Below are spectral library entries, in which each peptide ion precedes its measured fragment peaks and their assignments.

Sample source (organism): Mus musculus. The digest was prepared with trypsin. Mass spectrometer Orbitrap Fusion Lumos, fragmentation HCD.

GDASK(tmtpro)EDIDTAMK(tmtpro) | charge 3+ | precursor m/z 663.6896
451.320  100.0 y1
631.861  83.5
599.862  70.0
504.252  62.0 b7^2
582.361  59.9 y2
635.332  50.7
178.259  44.4
1171.717  44.3
653.399  43.5 y3
230.170  40.4
869.474  39.0 y5
599.361  37.8
1170.720  37.4
631.361  37.0
754.446  36.2 y4
1169.716  32.0
477.263  27.2
548.301  26.4
434.293  26.1 y1-NH3
652.356  25.7
546.797  24.9
1165.698  23.2
1168.711  21.3
437.734  20.9 b6-H2O^2
1043.596  17.6
522.359  17.3
1042.594  17.3
305.215  15.1 tag ion
1107.596  14.6
446.740  14.0 b6^2
562.351  12.8
675.433  12.6
1106.597  12.3
875.519  11.4
1102.576  11.0 b8-H2O
1007.496  10.9 b7
982.556  10.6 y6
804.481  10.6
1096.664  10.3
764.479  10.1
Assignment confidence: 99%

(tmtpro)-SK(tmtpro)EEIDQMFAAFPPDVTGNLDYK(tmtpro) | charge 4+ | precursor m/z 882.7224
178.263  100.0
719.905  98.0 b7^2
894.479  84.0 b10^2
785.426  79.7 b8^2
929.996  77.2 b11^2
451.321  58.4 y1
858.961  55.9 b9^2
120.081  51.7 Imm-F
729.412  49.8 y3
614.382  46.5 y2
655.876  35.9 b6^2
761.908  35.5 y11^2
158.964  21.7
310.140  21.4 internal-PPD
598.364  21.3 b5^2
305.215  20.9 tag ion
409.208  19.6 internal-PPDV
541.822  18.4 b4^2
230.170  17.7
681.322  16.1
1013.558  15.9 y6
1003.529  15.6 b12^2
104.107  14.0
705.908  13.4
1114.614  12.2 y7
842.500  11.8 y4
381.213  11.0
771.430  10.7
844.967  10.5
990.035  10.2
477.301  9.4 b3^2
213.087  9.3 internal-PD
784.922  8.8
1073.585  8.8
594.380  8.3
580.363  8.1
1214.697  7.7
258.519  7.4
110.071  7.2
273.049  6.7
Assignment confidence: 99%

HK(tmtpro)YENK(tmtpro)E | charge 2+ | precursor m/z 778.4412
1400.753  100.0
178.260  93.2
986.512  76.7 y5
761.449  44.7
461.305  40.9
570.368  40.1 b2
1399.745  29.7
1395.737  25.3
388.289  25.3
305.215  24.6 tag ion
230.170  24.5
1397.741  23.4
1326.703  20.8
976.497  20.0
823.453  19.0 y4
694.407  19.0 y3
345.225  15.8
715.421  15.7 b3-H2O
1383.737  15.0
769.436  14.6 p-H2O^2
1264.694  14.4
580.360  14.1 y2
718.444  14.0
862.478  13.8 b4
1251.685  12.7
1259.101  12.6
604.359  12.1
175.119  12.0
622.375  11.4
514.092  11.2
677.379  11.1 y3-NH3
484.878  10.5
733.429  10.4 b3
366.002  10.4
207.761  10.2
541.970  10.0
238.010  9.1
168.055  8.0
151.533  7.5
161.570  7.4
Assignment confidence: 95%

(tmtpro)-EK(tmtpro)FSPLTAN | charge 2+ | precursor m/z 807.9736
550.835  100.0 b4^2
655.903  79.5 b6^2
706.427  50.5 b7^2
641.905  49.3
697.422  43.3 b7-H2O^2
507.318  31.9
799.458  26.9 p-NH3^2
230.171  24.0
434.258  22.1 b1
684.420  21.7
536.837  21.0
568.360  20.1
1100.660  17.1 b4
541.829  16.7 b4-H2O^2
493.320  16.4
305.215  16.0 tag ion
433.784  15.5
946.542  15.3
741.945  15.1 b8^2
585.364  14.3
732.940  13.4 b8-H2O^2
178.260  13.3
940.523  12.4
1013.631  12.3 b3
599.360  11.6 b5^2
692.430  11.5
515.284  11.2 y5
232.177  11.2
1454.799  11.1
945.545  11.1
1460.819  11.1
866.562  10.3 b2
211.145  9.8 internal-PL
388.289  9.7
173.092  8.7 internal-TA
853.494  8.5
1443.789  8.3
1442.789  8.3
590.357  8.1 b5-H2O^2
1156.683  7.8
Assignment confidence: 99%

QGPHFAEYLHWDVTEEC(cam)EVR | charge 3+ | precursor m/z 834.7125
110.071  100.0 Imm-H
1137.491  34.1 y9 iso1
1323.569  32.1 y10 iso1
1136.488  28.6 y9
913.388  28.0 b8-NH3
1026.475  26.9 b9-NH3
1021.464  25.4 y8
1322.569  23.8 y10
175.119  22.7 y1
375.177  20.9
1173.622  20.7
750.323  20.0 b7-NH3
922.394  18.8 y7
159.092  17.8 Imm-W
274.188  16.4 y2
403.172  15.0 b4-NH3
550.242  13.4 b5-NH3
1025.484  12.7 b9-H2O
178.256  12.6
692.300  12.2 y5
558.336  12.0
136.076  11.8 Imm-Y
733.319  11.4
1172.114  11.4
749.339  10.6 b7-H2O
522.245  10.4
732.827  9.3 b12-NH3^2
178.266  8.9
621.279  8.8 b6-NH3
563.263  8.4 y4
235.119  7.9 internal-PH
1460.633  7.7
808.422  7.5
885.395  7.3
821.347  7.1 y6
296.151  7.0 internal-HW-CO
912.400  6.9 b8-H2O
324.145  6.5 internal-HW
166.061  6.1
803.471  6.0
Assignment confidence: 99%